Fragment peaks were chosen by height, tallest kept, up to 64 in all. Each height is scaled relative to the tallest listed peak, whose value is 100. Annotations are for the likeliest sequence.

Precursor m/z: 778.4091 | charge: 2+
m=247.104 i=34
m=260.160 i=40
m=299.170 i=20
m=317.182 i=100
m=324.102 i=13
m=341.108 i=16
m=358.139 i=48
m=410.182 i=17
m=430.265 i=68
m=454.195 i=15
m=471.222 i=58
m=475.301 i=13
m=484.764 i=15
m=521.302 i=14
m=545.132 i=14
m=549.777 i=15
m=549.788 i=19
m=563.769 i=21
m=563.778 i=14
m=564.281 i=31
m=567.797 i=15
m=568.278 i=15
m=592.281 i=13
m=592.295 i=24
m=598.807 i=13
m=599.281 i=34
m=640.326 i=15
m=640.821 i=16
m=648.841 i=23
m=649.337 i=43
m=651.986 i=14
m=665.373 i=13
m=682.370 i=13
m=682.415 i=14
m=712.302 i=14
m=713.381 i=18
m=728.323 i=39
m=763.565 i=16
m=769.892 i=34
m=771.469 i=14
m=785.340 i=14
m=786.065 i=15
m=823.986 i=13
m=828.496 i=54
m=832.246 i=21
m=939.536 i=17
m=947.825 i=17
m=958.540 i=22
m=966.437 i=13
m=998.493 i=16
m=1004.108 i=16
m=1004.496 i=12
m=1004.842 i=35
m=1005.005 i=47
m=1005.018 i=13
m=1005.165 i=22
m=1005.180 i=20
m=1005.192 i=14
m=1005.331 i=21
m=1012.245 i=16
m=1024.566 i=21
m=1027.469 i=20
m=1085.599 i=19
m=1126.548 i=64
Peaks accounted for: 260.160 = y2 +LQ, 317.182 = y3 +G, 430.265 = y4 +I, 771.469 = y7 +KNV, 828.496 = y8 +G, 1085.599 = y10 +QE, 358.139 = b3 +DNQ, 471.222 = b4 +L, 599.281 = b5 +Q, 728.323 = b6 +E, 785.340 = b7 +G, 1027.469 = b9 +KN, 1126.548 = b10 +V, 563.778 = b10^2, 648.841 = b12^2 +IG, 299.170 = y3-H2O, 939.536 = y9-H2O, 341.108 = b3-NH3, 454.195 = b4-NH3, 640.326 = b12-NH3^2, 769.892 = precursor-NH3^2
Best candidate: DNQLQEGKNVIGLQ
Posterior probability: 99%
Alternatives: none
Mods: none
Elemental formula: C65H110N20O24
Bonds covered: 9 of 13
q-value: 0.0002
Protein's organism: Mus musculus
Observed mass: 1554.804 Da

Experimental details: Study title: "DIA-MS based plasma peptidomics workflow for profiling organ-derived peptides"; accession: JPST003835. Sample from Mus musculus. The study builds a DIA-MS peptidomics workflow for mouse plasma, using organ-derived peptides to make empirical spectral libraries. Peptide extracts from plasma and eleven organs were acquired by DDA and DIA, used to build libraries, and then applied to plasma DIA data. Conditions of this sample: material: kidney; extract: endogenous peptide extract. Digestion: none; peptides measured without protease treatment. Spectra from timsTOF HT.